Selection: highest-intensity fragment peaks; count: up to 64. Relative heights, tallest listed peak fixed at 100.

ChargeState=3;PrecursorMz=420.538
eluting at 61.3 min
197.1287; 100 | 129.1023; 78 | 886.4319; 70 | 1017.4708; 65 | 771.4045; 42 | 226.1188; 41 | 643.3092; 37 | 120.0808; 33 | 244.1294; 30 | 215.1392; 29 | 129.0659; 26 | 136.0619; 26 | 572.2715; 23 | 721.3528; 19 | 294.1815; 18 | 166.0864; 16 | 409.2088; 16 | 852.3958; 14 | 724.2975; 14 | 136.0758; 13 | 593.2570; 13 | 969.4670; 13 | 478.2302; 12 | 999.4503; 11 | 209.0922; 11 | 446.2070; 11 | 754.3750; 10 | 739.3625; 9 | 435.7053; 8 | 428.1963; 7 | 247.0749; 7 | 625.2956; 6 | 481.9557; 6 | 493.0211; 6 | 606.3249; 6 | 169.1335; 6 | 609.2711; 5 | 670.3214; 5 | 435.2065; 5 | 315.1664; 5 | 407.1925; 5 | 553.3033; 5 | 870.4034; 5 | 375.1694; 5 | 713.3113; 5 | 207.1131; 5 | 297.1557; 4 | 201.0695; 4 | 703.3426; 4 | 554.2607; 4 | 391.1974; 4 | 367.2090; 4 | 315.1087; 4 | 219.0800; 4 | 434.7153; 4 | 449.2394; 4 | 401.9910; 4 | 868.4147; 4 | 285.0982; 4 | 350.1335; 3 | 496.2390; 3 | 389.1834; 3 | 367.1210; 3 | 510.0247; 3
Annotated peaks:
| m/z | ion |
|---|---|
| 886.4319 | y7 |
| 1017.4708 | y8 |
| 771.4045 | y6 |
| 643.3092 | y5 |
| 120.0808 | immonium F |
| 244.1294 | internal DK |
| 215.1392 | a2 |
| 572.2715 | y4 |
| 294.1815 | y2 |
| 166.0864 | y1 |
| 409.2088 | y3 |
| 136.0758 | immonium Y |
| 478.2302 | internal DKAY |
| 446.2070 | internal MDKA |
| 754.3750 | y6-NH3 |
| 247.0749 | internal MD |
| 625.2956 | y5-H2O |
| 670.3214 | b6-H2O |
| 435.2065 | y7-NH3²⁺ |
| 315.1664 | internal DKA |
| 407.1925 | internal YDK |
| 375.1694 | internal MDK |
| 554.2607 | y4-H2O |
| 391.1974 | y3-H2O |
| 219.0800 | internal MD-CO |
| 434.7153 | y7-H2O²⁺ |
| 868.4147 | y7-H2O |
| 350.1335 | internal AYD |
Peptide call: EIMDKAYDKF
Certainty: 0.99
Formula: C57H86N12O18S
Intensity explained: 50%
Backbone bonds with an ion: 8 of 9
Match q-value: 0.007
Protein match: Intermembrane lipid transfer protein VPS13C (VPS13C, Q709C8)
Residues: 740-749
Species: Homo sapiens
Precursor neutral mass: 1258.592 Da

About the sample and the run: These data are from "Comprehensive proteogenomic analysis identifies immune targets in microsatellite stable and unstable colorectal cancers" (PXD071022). In terms of species, the sample is from Homo sapiens. The sample: material: primary tumor tissue (large intestine); clinical group: colorectal adenocarcinoma; extract: HLA class I peptides (W6/32 immunoprecipitation). Keep in mind that nobody digested this sample with a protease before measuring it. The mass spectrometer was Orbitrap Ascend.